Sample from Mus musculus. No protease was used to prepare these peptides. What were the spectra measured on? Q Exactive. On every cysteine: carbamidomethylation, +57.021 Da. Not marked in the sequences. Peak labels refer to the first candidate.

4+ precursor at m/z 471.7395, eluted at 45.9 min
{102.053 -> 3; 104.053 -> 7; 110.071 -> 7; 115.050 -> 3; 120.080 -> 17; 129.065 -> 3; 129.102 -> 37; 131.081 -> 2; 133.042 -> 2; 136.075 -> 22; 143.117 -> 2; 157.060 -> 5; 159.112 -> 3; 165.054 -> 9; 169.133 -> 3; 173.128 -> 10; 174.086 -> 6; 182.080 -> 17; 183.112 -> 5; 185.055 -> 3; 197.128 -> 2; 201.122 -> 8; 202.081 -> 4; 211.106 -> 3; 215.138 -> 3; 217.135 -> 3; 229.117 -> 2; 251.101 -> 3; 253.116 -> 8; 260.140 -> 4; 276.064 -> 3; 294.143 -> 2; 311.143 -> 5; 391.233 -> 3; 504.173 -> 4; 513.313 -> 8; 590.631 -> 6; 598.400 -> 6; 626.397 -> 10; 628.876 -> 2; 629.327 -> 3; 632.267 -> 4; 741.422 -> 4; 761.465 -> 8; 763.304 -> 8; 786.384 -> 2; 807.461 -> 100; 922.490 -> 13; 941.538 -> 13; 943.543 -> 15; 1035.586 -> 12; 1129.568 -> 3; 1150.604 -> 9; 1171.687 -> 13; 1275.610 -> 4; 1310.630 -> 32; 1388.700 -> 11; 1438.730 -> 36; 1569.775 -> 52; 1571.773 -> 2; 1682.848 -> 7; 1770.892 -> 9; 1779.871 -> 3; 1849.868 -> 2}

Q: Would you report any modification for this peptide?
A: No, there is none to report.

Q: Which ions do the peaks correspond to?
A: y1 +Y 182.080, y6 807.461, y7 +D 922.490, y8 +I 1035.586, y9 +D 1150.604, y10 +C 1310.630, y11 +K 1438.730, y12 +M 1569.775, y13 +I 1682.848, y14^3 +S 590.631, b2 +NS 202.081, b2-NH3 185.055, b13-H2O 1571.773, b13-H2O^2 786.384, a2 174.086, internal SI-CO 173.128, internal SI-H2O 183.112, internal SI 201.122, internal DI 229.117, internal MK 260.140, internal CD 276.064, internal CDID 504.173, internal DIRK 513.313, imm M 104.053, imm C(cam) 133.042, imm Y 136.075

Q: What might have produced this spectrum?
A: NSIMKCDIDIRKDLY [high]

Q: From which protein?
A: Actin, alpha skeletal muscle (Acta1, P68134), residues 282 to 296 (other genes whose proteins hold it: 4).

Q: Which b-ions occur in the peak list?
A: b2.